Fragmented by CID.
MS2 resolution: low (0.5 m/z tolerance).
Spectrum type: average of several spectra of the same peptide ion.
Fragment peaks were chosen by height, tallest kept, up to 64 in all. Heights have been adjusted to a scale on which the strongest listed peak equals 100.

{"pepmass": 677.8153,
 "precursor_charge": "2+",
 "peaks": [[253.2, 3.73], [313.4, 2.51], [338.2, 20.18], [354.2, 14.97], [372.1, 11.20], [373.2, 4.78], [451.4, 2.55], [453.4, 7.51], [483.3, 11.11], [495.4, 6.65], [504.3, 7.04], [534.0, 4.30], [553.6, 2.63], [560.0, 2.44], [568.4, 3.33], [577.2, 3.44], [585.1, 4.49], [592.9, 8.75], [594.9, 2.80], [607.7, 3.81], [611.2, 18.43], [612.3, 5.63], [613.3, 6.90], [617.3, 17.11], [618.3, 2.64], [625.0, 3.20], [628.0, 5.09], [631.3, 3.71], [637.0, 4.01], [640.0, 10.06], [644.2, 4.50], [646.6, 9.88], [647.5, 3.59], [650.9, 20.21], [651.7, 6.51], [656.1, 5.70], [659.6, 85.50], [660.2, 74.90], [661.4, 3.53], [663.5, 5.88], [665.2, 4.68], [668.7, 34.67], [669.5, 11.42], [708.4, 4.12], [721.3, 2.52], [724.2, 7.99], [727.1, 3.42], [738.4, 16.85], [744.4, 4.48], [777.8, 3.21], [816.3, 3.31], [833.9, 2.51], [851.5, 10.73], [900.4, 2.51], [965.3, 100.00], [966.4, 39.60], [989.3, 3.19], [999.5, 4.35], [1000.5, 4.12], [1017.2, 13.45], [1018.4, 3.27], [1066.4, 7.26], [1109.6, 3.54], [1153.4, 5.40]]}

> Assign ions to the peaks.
[(338.2, "y2 +YR"), (611.2, "y5 +SAD"), (724.2, "y6 +I"), (965.3, "y9 +PGS"), (483.3, "y9++"), (1066.4, "y10 +T"), (1153.4, "y11 +S"), (577.2, "y11++"), (631.3, "b7"), (744.4, "b8 +I"), (1017.2, "b11 +SAD"), (372.1, "b4-H2O"), (613.3, "b7-H2O"), (668.7, "precursor-H2O++"), (612.3, "y5 isotope"), (966.4, "y9 isotope")]

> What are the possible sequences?
SNSTPGSISADYR
Match confidence: 0.99
Other possibilities: none in contention

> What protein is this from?
Protein sip5 (sip5, O74775), residues 125 to 137.